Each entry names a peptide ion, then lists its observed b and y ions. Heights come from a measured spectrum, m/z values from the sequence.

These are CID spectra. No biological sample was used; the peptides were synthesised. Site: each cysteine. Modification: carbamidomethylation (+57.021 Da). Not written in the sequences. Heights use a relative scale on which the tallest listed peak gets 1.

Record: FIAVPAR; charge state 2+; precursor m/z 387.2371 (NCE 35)
261.160 0.43 b(2)
313.703 0.01 y(6)²⁺
332.197 0.07 b(3)
343.209 0.14 y(3)
431.265 0.08 b(4)
442.277 0.08 y(4)
513.314 1.00 y(5)
626.398 0.08 y(6)

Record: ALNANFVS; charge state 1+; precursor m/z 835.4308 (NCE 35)
370.208 0.04 b(4)
466.230 0.04 y(4)
484.251 0.18 b(5)
537.267 0.04 y(5)
631.320 0.76 b(6)
651.310 0.07 y(6)
730.388 1.00 b(7)

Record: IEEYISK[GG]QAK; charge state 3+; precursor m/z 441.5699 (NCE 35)
147.113 0.06 y(1)
218.150 0.08 y(2)
243.134 0.41 b(2)
294.677 0.06 y(4)²⁺
338.193 0.46 y(5)²⁺
346.208 0.14 y(3)
372.177 0.10 b(3)
394.735 0.11 y(6)²⁺
476.267 0.15 y(7)²⁺
489.251 0.05 b(7)²⁺
535.240 0.34 b(4)
540.788 0.66 y(8)²⁺
553.280 0.03 b(8)²⁺
588.346 0.18 y(4)
588.798 0.06 b(9)²⁺
605.309 1.00 y(9)²⁺
648.324 0.17 b(5)
675.378 0.53 y(5)
735.356 0.02 b(6)
788.462 0.06 y(6)
951.526 0.01 y(7)

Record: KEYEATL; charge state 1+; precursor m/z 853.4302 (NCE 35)
258.145 0.08 b(2)
304.187 0.01 y(3)
421.208 0.13 b(3)
433.229 0.04 y(4)
550.251 0.23 b(4)
596.293 0.09 y(5)
621.288 0.83 b(5)
722.336 1.00 b(6)
725.335 0.04 y(6)

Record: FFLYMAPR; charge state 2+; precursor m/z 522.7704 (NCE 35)
175.119 0.03 y(1)
272.172 0.14 y(2)
295.144 0.52 b(2)
343.209 0.24 y(3)
375.702 0.05 y(6)²⁺
408.228 0.30 b(3)
449.236 0.02 y(7)²⁺
474.249 0.40 y(4)
571.292 0.15 b(4)
637.313 0.61 y(5)
702.332 0.17 b(5)
750.397 1.00 y(6)
773.369 0.12 b(6)
870.422 0.01 b(7)
897.465 0.05 y(7)

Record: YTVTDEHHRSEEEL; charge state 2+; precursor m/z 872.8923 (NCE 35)
465.234 0.02 b(4)
492.215 0.03 b(8)²⁺
519.230 0.01 y(4)
570.265 0.10 b(9)²⁺
580.261 0.07 b(5)
583.265 0.02 y(9)²⁺
606.262 0.06 y(5)
613.781 0.02 b(10)²⁺
640.779 0.14 y(10)²⁺
678.302 0.19 b(11)²⁺
691.303 0.25 y(11)²⁺
709.304 0.01 b(6)
740.837 0.14 y(12)²⁺
742.824 0.18 b(12)²⁺
762.363 0.25 y(6)
791.361 0.11 y(13)²⁺
807.345 1.00 b(13)²⁺
846.363 0.30 b(7)
899.422 0.46 y(7)
983.422 0.16 b(8)
1036.481 0.29 y(8)
1139.523 0.17 b(9)
1165.523 0.29 y(9)
1226.555 0.03 b(10)
1280.550 0.12 y(10)
1355.597 0.04 b(11)
1381.598 0.16 y(11)
1480.666 0.02 y(12)
1484.640 0.02 b(12)